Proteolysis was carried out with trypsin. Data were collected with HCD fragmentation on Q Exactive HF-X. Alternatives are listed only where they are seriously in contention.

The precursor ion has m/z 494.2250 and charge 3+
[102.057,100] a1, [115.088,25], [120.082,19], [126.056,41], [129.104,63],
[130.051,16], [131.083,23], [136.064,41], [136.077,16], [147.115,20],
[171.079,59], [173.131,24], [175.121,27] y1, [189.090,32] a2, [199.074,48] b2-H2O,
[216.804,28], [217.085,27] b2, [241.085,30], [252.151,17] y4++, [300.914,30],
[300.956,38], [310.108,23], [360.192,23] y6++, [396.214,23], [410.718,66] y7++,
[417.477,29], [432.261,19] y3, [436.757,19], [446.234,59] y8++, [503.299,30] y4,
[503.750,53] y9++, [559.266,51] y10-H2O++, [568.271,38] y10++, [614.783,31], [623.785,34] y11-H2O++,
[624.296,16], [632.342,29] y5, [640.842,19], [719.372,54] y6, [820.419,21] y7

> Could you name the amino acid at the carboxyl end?
Arginine (R)

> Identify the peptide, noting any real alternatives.
ESEEDATSEAEKR
Estimated probability: 99%

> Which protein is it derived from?
Ribonuclease Y (rny, A0AB35FX95, Leuconostoc gelidum), residues 175 to 187.

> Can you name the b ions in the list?
b2.

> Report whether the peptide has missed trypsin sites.
Yes: after K12 (1 in all).